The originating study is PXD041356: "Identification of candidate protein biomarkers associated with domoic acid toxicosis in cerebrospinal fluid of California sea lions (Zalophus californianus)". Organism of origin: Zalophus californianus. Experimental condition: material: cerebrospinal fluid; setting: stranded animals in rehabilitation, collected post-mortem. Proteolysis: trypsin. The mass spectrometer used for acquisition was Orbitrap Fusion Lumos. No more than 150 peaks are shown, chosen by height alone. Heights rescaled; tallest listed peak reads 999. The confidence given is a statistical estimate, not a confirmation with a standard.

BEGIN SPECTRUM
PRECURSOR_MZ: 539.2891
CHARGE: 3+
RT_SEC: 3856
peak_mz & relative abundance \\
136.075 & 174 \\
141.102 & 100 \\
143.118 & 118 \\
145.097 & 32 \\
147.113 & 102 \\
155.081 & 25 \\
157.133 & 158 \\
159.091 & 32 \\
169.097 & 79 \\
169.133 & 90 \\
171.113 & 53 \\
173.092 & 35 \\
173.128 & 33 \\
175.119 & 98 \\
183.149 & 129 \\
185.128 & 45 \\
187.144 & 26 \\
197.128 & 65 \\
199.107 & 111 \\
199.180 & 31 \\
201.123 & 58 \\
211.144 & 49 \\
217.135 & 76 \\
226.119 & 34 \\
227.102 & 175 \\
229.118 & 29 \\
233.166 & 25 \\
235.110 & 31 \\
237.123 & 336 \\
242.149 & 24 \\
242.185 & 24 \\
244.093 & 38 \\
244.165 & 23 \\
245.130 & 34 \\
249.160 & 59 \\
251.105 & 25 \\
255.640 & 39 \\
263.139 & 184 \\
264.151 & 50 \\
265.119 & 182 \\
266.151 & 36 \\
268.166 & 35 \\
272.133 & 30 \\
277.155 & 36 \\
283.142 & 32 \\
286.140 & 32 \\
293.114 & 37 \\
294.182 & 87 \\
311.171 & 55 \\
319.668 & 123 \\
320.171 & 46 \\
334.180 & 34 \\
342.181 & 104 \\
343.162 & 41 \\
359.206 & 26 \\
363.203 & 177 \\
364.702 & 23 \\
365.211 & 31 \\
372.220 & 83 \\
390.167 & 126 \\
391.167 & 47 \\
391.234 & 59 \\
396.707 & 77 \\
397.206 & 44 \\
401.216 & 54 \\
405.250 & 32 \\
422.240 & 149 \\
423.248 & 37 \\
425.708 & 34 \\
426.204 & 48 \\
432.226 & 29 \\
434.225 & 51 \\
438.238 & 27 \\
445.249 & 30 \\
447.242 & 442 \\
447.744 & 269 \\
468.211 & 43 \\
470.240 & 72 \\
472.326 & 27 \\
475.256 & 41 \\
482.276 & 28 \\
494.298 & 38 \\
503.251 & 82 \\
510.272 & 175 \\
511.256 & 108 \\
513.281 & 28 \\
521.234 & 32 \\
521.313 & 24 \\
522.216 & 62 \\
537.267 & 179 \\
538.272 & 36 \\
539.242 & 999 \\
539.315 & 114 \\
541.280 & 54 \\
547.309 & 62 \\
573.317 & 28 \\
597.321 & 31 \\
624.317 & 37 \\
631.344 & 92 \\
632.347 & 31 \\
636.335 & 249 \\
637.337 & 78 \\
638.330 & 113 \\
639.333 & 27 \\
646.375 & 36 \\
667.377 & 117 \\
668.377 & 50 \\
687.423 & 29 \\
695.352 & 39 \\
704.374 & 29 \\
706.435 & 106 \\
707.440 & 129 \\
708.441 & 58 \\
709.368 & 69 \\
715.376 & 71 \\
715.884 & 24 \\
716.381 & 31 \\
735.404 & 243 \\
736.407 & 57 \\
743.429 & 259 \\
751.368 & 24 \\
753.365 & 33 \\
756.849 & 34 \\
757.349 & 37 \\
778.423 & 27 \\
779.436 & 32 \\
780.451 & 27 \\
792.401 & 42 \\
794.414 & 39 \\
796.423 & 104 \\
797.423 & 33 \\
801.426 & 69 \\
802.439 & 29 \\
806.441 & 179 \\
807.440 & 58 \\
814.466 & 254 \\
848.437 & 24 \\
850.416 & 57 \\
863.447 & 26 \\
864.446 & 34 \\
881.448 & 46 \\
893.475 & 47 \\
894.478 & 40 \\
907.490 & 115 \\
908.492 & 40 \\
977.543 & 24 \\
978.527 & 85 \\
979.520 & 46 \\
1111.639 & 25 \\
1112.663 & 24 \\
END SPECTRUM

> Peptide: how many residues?
The peptide has 16 residues.

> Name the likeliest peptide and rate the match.
PAPPFQATAVVDGAFK (confidence 0.99)

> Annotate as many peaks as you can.
147.11	y1
294.18	y2
422.24	y4
537.27	y5
636.34	y6
735.40	y7
806.44	y8
907.49	y9
978.53	y10
169.10	b2
266.15	b3
363.20	b4
510.27	b5
638.33	b6
709.37	b7
881.45	b9
277.16	y2-NH3
715.38	y14-H2O++
792.40	b8-H2O
863.45	b9-H2O
141.10	a2
482.28	a5
244.09	internal DGA
342.18	internal PPF
343.16	internal VDGA
470.24	internal PPFQ
541.28	internal PPFQA
538.27	y5 13C
637.34	y6 13C
639.33	b6 13C
715.88	y14-H2O++ 13C
716.38	y14-H2O++ 13C2
736.41	y7 13C
807.44	y8 13C
908.49	y9 13C